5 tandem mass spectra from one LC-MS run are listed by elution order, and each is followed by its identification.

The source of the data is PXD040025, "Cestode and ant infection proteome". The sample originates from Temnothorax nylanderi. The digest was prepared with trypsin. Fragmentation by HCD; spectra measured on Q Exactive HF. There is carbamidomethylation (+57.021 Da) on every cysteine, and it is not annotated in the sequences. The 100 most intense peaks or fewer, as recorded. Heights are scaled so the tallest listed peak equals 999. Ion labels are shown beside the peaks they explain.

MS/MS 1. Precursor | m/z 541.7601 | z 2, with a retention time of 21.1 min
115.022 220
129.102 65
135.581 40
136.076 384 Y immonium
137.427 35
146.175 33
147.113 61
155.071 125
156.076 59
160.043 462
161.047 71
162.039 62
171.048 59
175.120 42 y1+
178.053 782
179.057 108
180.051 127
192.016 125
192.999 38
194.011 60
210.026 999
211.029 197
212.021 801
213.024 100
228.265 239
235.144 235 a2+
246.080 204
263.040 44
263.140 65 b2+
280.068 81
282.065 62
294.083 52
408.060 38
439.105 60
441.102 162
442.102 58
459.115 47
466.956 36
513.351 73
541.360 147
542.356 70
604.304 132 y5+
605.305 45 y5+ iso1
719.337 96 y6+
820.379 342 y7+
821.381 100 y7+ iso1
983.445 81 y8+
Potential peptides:
- VYTDTEAQR (99%)
Formula: C45H71N13O18; Precursor mass error: +1.5 ppm

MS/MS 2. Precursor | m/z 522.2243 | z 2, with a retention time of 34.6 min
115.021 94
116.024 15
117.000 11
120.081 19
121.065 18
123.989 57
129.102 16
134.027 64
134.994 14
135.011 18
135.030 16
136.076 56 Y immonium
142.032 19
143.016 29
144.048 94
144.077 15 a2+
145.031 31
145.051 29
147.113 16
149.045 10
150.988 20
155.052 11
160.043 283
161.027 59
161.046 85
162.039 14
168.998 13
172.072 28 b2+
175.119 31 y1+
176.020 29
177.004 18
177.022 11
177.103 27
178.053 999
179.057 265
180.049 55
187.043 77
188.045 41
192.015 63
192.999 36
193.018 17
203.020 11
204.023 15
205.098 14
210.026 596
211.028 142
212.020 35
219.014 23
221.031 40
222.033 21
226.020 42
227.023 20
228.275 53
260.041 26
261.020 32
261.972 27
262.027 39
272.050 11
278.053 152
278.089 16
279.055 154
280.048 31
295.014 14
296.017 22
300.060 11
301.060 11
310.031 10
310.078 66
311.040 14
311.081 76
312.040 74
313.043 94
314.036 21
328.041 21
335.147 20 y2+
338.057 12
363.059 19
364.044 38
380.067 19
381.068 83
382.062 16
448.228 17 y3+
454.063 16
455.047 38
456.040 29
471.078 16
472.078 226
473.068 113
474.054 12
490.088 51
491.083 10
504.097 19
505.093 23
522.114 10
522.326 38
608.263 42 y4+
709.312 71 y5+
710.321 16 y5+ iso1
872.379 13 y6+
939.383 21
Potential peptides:
- NGYTCLCR (90%)
Formula: C41H66N14O14S2; Precursor mass error: +1.5 ppm

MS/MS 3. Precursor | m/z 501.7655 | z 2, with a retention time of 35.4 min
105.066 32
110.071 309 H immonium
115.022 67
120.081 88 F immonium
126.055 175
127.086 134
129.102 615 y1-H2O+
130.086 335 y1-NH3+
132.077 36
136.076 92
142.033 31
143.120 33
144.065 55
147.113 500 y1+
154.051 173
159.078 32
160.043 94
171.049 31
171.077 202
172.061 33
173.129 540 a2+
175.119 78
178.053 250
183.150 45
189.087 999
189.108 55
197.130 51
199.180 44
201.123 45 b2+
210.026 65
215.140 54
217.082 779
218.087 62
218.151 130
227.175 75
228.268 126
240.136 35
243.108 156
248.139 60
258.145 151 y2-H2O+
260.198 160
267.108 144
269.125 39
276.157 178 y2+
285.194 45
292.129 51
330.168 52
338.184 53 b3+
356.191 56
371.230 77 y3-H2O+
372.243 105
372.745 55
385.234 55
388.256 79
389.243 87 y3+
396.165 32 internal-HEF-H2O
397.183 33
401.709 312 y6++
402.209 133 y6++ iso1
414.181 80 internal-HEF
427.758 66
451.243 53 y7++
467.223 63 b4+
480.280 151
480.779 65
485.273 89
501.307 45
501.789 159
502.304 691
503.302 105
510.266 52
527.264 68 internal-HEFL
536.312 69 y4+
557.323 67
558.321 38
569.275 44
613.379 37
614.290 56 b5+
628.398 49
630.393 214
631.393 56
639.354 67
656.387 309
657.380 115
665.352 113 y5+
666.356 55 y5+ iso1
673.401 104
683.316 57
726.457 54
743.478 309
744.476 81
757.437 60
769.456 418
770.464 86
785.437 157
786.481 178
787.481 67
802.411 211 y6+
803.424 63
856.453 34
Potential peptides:
- TVHEFLEK (99%)
Formula: C46H71N11O14; Precursor mass error: -1.7 ppm

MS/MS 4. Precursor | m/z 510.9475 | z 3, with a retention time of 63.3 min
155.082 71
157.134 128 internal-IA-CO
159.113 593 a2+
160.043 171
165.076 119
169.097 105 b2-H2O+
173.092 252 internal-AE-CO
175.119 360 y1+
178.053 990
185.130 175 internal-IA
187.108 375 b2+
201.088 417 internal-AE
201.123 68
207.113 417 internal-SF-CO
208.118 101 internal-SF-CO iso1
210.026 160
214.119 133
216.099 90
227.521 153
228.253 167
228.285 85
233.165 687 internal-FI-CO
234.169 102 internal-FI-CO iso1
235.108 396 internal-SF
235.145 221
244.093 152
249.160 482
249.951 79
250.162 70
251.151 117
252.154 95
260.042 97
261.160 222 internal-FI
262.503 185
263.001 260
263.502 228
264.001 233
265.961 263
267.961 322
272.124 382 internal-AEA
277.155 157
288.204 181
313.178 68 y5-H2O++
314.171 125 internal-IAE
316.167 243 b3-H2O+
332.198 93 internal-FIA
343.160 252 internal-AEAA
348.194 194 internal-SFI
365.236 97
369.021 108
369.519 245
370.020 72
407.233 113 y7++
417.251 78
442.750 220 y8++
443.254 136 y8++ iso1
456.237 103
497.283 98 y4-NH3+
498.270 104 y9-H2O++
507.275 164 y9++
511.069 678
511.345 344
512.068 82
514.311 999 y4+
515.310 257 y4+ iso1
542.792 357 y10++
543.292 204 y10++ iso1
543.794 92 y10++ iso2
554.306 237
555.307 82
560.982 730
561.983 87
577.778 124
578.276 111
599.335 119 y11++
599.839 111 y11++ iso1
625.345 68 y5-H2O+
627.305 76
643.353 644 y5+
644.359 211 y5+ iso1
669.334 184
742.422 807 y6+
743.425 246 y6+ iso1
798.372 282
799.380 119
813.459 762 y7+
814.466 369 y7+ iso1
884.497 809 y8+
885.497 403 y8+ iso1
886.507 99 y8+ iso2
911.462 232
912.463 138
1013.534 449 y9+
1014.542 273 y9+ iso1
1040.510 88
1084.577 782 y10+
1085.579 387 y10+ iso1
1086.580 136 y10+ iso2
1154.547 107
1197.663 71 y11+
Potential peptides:
- VSFIAEAAVEPNKR (99%)
Formula: C68H111N19O21; Precursor mass error: +0.3 ppm
Looks chimeric with: LYVNELEDHEIR, charge 3, m/z 510.59; its peaks: b2+ (277.155), y2+ (288.204), y4+ (554.306), y5+ (669.334), y6+ (798.372), y7+ (911.462), y9+ (1154.547)

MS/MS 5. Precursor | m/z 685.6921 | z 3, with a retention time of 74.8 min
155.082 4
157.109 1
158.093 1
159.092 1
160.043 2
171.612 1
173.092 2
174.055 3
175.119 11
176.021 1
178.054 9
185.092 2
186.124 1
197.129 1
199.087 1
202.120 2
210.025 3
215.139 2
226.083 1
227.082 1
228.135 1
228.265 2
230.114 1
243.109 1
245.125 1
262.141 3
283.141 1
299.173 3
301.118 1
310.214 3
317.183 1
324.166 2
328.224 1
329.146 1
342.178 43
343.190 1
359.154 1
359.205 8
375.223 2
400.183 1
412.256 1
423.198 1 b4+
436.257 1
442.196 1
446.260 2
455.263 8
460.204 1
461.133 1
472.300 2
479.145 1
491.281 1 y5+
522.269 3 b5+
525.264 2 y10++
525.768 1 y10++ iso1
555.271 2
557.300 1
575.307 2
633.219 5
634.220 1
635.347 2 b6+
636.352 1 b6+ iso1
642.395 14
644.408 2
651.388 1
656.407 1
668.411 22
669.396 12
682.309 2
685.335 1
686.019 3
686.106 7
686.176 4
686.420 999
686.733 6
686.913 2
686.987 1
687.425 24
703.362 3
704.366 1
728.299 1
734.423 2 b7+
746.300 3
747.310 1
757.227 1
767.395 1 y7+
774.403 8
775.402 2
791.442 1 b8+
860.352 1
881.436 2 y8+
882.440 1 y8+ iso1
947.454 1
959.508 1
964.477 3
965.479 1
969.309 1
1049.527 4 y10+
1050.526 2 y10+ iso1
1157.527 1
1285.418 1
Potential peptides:
- GDLHVLVGSQPANFETGSVK (90%)
Formula: C90H143N25O30; Precursor mass error: +5.4 ppm